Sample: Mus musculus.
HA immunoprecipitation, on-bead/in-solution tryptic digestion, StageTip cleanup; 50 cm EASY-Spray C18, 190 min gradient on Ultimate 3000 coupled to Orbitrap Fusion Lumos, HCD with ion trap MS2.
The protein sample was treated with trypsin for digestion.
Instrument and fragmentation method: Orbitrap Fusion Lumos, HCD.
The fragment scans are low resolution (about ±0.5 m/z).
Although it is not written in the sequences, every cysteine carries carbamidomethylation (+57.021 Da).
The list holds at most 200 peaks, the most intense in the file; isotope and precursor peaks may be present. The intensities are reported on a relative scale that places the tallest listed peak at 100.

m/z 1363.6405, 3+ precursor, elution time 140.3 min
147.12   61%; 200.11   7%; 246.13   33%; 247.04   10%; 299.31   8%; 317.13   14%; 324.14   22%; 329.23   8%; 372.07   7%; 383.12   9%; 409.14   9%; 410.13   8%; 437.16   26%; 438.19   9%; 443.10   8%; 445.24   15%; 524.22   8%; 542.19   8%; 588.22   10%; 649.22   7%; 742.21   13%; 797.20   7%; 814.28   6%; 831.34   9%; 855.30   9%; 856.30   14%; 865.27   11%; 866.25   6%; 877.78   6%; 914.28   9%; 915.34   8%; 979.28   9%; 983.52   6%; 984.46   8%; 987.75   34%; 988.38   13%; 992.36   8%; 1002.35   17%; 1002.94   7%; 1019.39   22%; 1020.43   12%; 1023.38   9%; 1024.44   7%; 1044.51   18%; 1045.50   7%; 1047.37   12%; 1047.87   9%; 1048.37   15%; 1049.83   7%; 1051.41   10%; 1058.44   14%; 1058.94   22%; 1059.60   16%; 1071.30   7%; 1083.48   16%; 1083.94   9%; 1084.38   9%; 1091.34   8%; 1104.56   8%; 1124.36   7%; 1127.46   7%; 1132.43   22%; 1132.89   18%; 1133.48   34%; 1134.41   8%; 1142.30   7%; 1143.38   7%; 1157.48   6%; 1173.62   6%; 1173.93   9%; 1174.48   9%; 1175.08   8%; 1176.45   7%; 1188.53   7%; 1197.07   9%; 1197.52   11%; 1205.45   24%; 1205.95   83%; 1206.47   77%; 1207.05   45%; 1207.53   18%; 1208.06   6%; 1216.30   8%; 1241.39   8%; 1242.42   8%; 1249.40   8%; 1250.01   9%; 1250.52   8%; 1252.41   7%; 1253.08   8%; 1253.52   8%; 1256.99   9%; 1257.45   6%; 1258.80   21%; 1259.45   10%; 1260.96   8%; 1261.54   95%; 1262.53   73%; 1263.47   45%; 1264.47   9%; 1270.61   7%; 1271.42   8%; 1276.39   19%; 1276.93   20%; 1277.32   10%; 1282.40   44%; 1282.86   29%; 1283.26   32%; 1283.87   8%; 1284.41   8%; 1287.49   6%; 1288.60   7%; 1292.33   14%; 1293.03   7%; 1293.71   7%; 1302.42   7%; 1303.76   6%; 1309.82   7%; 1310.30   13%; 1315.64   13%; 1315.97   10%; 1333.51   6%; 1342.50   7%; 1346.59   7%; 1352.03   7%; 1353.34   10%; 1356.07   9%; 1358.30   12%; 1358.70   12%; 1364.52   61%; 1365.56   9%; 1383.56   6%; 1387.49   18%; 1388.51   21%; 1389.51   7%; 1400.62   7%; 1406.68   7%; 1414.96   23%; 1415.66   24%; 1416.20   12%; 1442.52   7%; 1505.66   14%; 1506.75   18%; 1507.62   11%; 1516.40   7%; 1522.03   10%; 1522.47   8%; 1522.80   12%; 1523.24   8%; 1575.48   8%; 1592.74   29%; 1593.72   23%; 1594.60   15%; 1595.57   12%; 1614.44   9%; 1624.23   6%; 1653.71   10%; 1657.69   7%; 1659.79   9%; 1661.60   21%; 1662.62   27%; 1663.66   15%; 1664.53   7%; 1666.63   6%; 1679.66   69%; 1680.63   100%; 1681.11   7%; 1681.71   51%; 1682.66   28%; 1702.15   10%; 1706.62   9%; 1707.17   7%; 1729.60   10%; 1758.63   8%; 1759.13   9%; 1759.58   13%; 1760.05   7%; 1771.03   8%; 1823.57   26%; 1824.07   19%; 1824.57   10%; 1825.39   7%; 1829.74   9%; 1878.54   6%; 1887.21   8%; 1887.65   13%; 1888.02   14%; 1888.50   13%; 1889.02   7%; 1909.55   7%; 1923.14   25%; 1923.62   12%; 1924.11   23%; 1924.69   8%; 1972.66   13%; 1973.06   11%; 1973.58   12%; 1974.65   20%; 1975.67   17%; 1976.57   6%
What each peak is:
y1	147.12
y2	246.13
y3	317.13
y4	445.24
y19 2+	987.75
b9-NH3 or b18 2+	1002.35
b9	1019.39
b9 isotope	1020.43
y11	1047.37
b19 2+	1058.44
b10	1132.43
y23 2+	1205.95
y24 2+	1249.40
b11	1261.54
b11 isotope	1262.53
b23 2+	1287.49
b12	1358.70
y14	1387.49
y27 2+	1414.96
b13	1505.66
b27 2+	1522.03
b14	1592.74
y16	1662.62
y16 isotope	1663.66
b15	1679.66
b35 2+	1887.21
Sequence: ADDTFEALRIEPFSSPPELPDVM[Oxidation]KPQDSGGSANEQAVQ
Reliability: 0.90
Next best: none
Modified residues: oxidation on M23; Monoisotopic mass: 4087.8957 Da; Error: +1.0 ppm; Matched intensity: 25%; Bond coverage: 16 of 37; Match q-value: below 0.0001; Source protein: Elongin-B (Elob, P62869); Residues: 81-118; Species: Mus musculus; Neutral mass: 4087.900 Da